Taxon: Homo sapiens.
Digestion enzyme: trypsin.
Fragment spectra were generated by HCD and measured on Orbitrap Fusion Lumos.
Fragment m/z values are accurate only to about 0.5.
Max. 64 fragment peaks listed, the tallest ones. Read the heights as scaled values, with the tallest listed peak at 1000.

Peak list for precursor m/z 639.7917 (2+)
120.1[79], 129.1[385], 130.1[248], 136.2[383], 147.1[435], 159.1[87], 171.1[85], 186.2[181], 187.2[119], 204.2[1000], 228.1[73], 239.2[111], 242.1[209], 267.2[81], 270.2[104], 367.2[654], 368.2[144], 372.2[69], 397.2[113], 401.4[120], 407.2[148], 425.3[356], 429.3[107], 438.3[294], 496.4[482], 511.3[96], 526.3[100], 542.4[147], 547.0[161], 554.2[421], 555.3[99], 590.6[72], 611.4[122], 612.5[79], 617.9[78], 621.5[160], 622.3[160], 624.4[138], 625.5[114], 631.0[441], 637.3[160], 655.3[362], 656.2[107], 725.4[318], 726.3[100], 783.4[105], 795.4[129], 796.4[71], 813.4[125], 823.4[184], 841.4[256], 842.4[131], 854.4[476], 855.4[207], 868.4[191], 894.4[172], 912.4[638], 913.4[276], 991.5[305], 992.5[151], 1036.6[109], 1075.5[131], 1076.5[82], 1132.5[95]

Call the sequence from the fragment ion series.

Since the precursor at m/z 639.7917 has charge 2+, its neutral mass is 1277.569 Da.

The y ladder begins at 19.018 (water plus a proton) and is read from the C-terminus:
y1 147.1: +128.1 = K/Q
y2 204.2: +57.1 = G
y3 367.2: +163.0 = Y
y4 438.3: +71.1 = A
y5 624.4: +186.1 = W
y6 725.4: +101.0 = T
y7 854.4: +129.0 = E
y8 991.5: +137.1 = H
MH+ exceeds the last y ion by 287.1, corresponding to maybe M + R, or T + W; order not shown

b ions, from the N-terminus, starting at a proton (1.007):
b(n) 425.3: +424.3 = an unresolved gap
b(n) 554.2: +128.9 = E
b(n) 655.3: +101.1 = T
b(n) 841.4: +186.1 = W
b(n) 912.4: +71.0 = A
b(n) 1075.5: +163.1 = Y
b(n) 1132.5: +57.0 = G
Delta mass, final b ion to full peptide (MH+ minus water): 128.1 = K/Q

So far the sequence reads [287.1 Da]HETWAYG(K/Q), with masses in place of the unread parts.

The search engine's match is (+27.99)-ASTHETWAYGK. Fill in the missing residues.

- (+27.99)-AST: calculated 287.112, observed 287.1
The peptide's calculated mass is 1277.568 Da.

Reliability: fairly high
Peak annotations: 204.2 y2; 367.2 y3; 912.4 b8; 496.4 y8++; 854.4 y7; 631.0 precursor-H2O++; 147.1 y1; 554.2 b5; 129.1 y1-H2O; 136.2 Y immonium; 655.3 b6; 425.3 b4; 725.4 y6; 991.5 y8; 438.3 y4; 913.4 b8 13C; 841.4 b7; 855.4 y7 13C; 823.4 b7-H2O; 186.2 y2-H2O; 894.4 b8-H2O; 547.0 y9++; 637.3 b6-H2O; 992.5 y8 13C; 407.2 b4-H2O; 368.2 y3 13C; 624.4 y5; 1075.5 b9; 842.4 b7 13C; 813.4 a7; 397.2 a4; 656.2 b6 13C; 270.2 b3-H2O; 526.3 a5; 726.3 y6 13C; 555.3 b5 13C; 1132.5 b10; 1076.5 b9 13C; 590.6 y10++